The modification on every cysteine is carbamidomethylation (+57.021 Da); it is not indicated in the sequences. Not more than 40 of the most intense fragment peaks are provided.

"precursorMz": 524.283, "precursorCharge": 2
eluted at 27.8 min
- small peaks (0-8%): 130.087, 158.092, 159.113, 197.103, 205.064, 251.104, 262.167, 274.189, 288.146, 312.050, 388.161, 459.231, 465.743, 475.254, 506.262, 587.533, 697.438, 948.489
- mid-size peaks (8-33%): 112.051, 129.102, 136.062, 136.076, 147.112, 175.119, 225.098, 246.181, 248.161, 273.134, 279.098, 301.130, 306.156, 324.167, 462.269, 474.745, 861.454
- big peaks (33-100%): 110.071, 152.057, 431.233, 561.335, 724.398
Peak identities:
  110.071 H immonium
  136.076 Y immonium
  158.092 y1-NH3
  159.113 a2
  175.119 y1
  197.103 internal SH-CO
  225.098 internal SH
  273.134 internal HY-CO
  274.189 y2
  301.130 internal HY
  306.156 b3-H2O
  324.167 b3
  388.161 internal SHY
  431.233 y7^2
  462.269 y4
  465.743 y8-H2O^2
  474.745 y8^2
  561.335 y5
  724.398 y6
  861.454 y7
  948.489 y8
Matches: {"VSHYVSTVR": 0.99}
Modified residues: none; Elemental formula: C46H74N14O14; Matched intensity: 70%; Protein: Glutamate/aspartate transport protein (ABC superfamily, peri_bind) high affinity periplasmic solute-binding protein (gltI, Q1LEI1); Measured neutral mass: 1046.551 Da; Cleavage: one end was not made by the enzyme; Order not shown by the fragments: S6-T7

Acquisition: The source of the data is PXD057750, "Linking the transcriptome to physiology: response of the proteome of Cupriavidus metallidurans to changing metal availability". Organism: Cupriavidus metallidurans CH34. Sample details: medium: Tris-buffered mineral salt medium with sodium gluconate. Enzymatic digestion was performed using trypsin. How were the spectra acquired? On Orbitrap Exploris 480, using HCD.